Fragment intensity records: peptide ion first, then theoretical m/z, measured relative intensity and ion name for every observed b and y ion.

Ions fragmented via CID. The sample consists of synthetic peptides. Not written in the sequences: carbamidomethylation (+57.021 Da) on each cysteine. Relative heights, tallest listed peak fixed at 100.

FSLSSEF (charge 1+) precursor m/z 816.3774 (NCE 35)
295.129 2 y(2)
348.192 2 b(3)
382.161 3 y(3)
435.224 17 b(4)
469.193 18 y(4)
522.256 15 b(5)
582.277 33 y(5)
651.298 100 b(6)
669.309 10 y(6)

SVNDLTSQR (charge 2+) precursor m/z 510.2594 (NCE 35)
175.119 4 y(1)
187.108 19 b(2)
301.151 5 b(3)
303.178 6 y(2)
390.210 42 y(3)
416.178 10 b(4)
417.209 49 y(7)++
466.743 5 y(8)++
491.257 69 y(4)
529.262 14 b(5)
604.341 20 y(5)
630.309 14 b(6)
717.341 2 b(7)
719.368 20 y(6)
833.411 100 y(7)
845.400 4 b(8)

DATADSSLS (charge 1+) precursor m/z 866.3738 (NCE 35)
474.183 6 b(5)
508.225 4 y(5)
561.215 8 b(6)
579.262 3 y(6)
648.247 21 b(7)
680.310 7 y(7)
761.331 100 b(8)

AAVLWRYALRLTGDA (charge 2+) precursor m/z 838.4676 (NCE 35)
600.854 5 b(10)++
632.336 1 y(6)
657.396 1 b(11)++
697.414 2 b(6)
707.919 1 b(12)++
736.430 5 b(13)++
745.420 9 y(7)
767.430 2 y(13)++
793.944 100 b(14)++
802.949 34 y(14)++
816.457 5 y(8)
931.515 1 b(8)
979.521 4 y(9)
1044.599 2 b(9)

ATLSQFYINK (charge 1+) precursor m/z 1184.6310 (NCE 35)
373.208 1 b(4)
374.240 15 y(3)
501.267 9 b(5)
537.303 100 y(4)
648.335 34 b(6)
684.372 82 y(5)
811.398 59 b(7)
812.430 32 y(6)
899.462 76 y(7)
924.483 49 b(8)
1012.546 35 y(8)
1038.526 28 b(9)
1113.594 7 y(9)

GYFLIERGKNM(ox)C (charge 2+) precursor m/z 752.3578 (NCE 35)
326.084 12 y(2)
368.160 32 b(3)
440.127 28 y(3)
468.751 8 b(8)++
481.245 16 b(4)
512.239 8 y(8)++
532.798 8 b(9)++
568.222 28 y(4)
589.819 24 b(10)++
594.329 16 b(5)
625.243 24 y(5)
642.315 40 y(10)++
663.337 100 b(11)++
723.371 28 b(6)
723.847 24 y(11)++
781.344 36 y(6)
879.472 28 b(7)
910.387 40 y(7)
936.494 16 b(8)
1023.471 28 y(8)
1064.589 84 b(9)
1136.555 8 y(9)
1178.632 16 b(10)
1325.667 20 b(11)

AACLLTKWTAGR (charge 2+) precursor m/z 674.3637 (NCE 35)
232.140 4 y(2)
303.178 32 y(3)
359.703 1 y(6)++
404.225 22 y(4)
410.227 1 y(7)++
416.196 17 b(4)
466.769 4 y(8)++
472.755 2 b(8)++
523.311 12 y(9)++
529.280 15 b(5)
587.308 1 b(11)++
590.305 89 y(5)
603.327 55 y(10)++
630.328 16 b(6)
638.845 15 y(11)++
718.399 44 y(6)
758.423 4 b(7)
819.447 100 y(7)
932.531 64 y(8)
944.502 12 b(8)
1045.615 23 y(9)
1116.587 3 b(10)
1173.609 3 b(11)
1205.646 3 y(10)

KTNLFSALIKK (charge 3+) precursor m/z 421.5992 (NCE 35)
147.113 26 y(1)
194.650 3 y(3)++
229.142 3 b(4)++
251.192 23 y(4)++
275.208 18 y(2)
286.710 18 y(5)++
330.226 28 y(6)++
344.193 49 b(3)
346.192 8 b(6)++
381.711 8 b(7)++
388.292 64 y(3)
403.760 87 y(7)++
438.253 8 b(8)++
457.277 31 b(4)
460.302 8 y(8)++
494.795 5 b(9)++
501.376 56 y(4)
517.324 41 y(9)++
558.842 46 b(10)++
567.848 100 y(10)++
572.413 38 y(5)
604.345 21 b(5)
659.445 46 y(6)
691.377 3 b(6)
762.414 13 b(7)
806.513 5 y(7)
875.499 3 b(8)
988.583 3 b(9)

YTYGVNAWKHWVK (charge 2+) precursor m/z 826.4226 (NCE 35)
265.118 2 b(2)
428.182 5 b(3)
432.261 20 y(3)
442.250 2 y(6)++
485.203 14 b(4)
534.791 7 y(8)++
542.267 5 b(9)++
569.319 55 y(4)
584.271 11 b(5)
610.796 5 b(10)++
612.835 20 y(10)++
694.367 68 y(11)++
697.414 25 y(5)
698.314 25 b(6)
703.836 32 b(11)++
744.891 25 y(12)++
753.370 100 b(12)++
769.352 25 b(7)
883.494 20 y(6)
954.531 16 y(7)
955.431 9 b(8)
1068.574 41 y(8)
1083.526 11 b(9)
1167.642 7 y(9)
1220.585 5 b(10)
1224.664 11 y(10)
1387.727 7 y(11)
1406.664 14 b(11)
1505.732 9 b(12)

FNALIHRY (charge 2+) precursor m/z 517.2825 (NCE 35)
182.081 9 y(1)
262.119 51 b(2)
294.666 7 y(4)++
333.156 61 b(3)
338.182 35 y(2)
351.208 4 y(5)++
386.727 36 y(6)++
426.746 53 b(7)++
443.748 26 y(7)++
446.240 24 b(4)
475.241 100 y(3)
559.324 10 b(5)
588.325 99 y(4)
696.383 18 b(6)
701.409 53 y(5)
772.446 49 y(6)
852.484 7 b(7)
886.489 3 y(7)

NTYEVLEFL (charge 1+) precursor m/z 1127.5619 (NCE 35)
508.204 3 b(4)
607.272 12 b(5)
620.365 5 y(5)
720.356 24 b(6)
849.399 51 b(7)
912.471 4 y(7)
996.467 100 b(8)

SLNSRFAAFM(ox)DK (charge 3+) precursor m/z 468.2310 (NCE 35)
201.123 6 b(2)
388.706 2 b(7)++
424.225 3 b(8)++
544.763 5 y(9)++
556.244 3 y(4)
601.785 100 y(10)++
627.281 6 y(5)
628.790 2 b(11)++
658.327 2 y(11)++
698.318 1 y(6)

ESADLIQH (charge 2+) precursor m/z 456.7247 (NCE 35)
156.077 7 y(1)
217.082 3 b(2)
284.135 47 y(2)
313.169 2 y(5)++
348.687 8 y(6)++
392.203 1 y(7)++
397.219 100 y(3)
403.146 1 b(4)
510.303 33 y(4)
516.230 2 b(5)
625.330 14 y(5)
629.314 1 b(6)
696.367 6 y(6)

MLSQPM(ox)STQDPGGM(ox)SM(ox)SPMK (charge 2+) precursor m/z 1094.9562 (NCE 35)
375.206 2 y(3)
460.222 2 b(4)
462.238 3 y(4)
557.275 2 b(5)
649.265 2 y(12)++
696.305 4 y(6)
704.311 3 b(6)
743.305 1 y(14)++
843.341 1 y(7)
865.349 35 y(16)++
892.390 4 b(8)
900.362 4 y(8)
929.378 6 y(17)++
957.384 1 y(9)
972.894 18 y(18)++
1020.449 9 b(9)
1054.437 100 y(10)
1135.476 39 b(10)
1169.464 14 y(11)
1297.522 5 y(12)
1398.570 4 y(13)
1485.602 7 y(14)
1493.607 2 b(14)
1632.637 1 y(15)
1729.690 11 y(16)
1814.706 2 b(17)